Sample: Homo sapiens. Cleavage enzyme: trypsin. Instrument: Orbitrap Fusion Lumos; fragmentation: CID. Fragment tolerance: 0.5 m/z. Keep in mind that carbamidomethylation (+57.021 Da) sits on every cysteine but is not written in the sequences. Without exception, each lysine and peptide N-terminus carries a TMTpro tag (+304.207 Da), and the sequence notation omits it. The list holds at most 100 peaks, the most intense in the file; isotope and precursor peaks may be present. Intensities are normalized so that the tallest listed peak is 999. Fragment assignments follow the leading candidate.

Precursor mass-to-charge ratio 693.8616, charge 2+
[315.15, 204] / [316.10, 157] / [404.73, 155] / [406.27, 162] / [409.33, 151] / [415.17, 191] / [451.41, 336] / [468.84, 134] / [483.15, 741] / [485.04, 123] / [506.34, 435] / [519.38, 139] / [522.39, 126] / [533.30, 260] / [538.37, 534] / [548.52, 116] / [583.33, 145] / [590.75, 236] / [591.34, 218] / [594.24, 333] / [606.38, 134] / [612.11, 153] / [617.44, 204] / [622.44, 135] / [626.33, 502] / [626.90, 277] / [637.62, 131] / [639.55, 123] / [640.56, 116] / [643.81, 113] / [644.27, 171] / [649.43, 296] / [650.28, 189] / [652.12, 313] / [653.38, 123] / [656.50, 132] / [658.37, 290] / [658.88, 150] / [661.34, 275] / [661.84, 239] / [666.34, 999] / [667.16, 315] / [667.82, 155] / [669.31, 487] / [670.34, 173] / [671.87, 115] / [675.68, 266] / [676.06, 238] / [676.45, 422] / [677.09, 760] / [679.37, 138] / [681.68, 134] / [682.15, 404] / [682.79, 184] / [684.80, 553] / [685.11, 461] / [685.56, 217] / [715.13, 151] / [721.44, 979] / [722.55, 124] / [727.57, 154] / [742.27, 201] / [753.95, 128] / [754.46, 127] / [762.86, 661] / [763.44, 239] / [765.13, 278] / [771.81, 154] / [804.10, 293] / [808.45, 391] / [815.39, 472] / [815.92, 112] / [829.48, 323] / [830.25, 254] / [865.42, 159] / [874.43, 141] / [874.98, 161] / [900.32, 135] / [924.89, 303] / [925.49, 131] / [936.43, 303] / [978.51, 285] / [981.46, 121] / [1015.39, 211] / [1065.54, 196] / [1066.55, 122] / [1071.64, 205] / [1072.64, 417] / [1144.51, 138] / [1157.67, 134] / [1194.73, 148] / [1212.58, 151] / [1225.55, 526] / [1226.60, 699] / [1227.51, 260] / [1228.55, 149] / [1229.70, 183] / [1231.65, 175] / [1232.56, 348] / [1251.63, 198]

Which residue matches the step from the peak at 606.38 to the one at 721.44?
The spacing comes out at 115.06. That corresponds to aspartate (D), residue mass 115.03.

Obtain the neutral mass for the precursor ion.
A neutral mass of 1385.709 Da follows from (m/z − 1.00728) × 2.

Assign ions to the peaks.
409.33 y3 +SFR; 538.37 y4 +E; 666.34 y5 +Q; 981.46 y8 +ISD; 406.27 b1 +T; 519.38 b2 +I; 606.38 b3 +S; 721.44 b4 +D; 978.51 b6 +QE; 1065.54 b7 +S; 1212.58 b8 +F; 684.80 prec-H2O++; 667.16 y5 isotope; 722.55 b4 isotope; 1066.55 b7 isotope

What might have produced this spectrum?
#1 TISDQESFR [99%]

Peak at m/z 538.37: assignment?
Assignment for m/z 538.37: y4, i.e. the last 4 residues (ESFR), charge 1+.

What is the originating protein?
Unconventional myosin-X (MYO10, Q9HD67), residues 299 to 307.

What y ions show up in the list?
y3, y4, y5 and y8.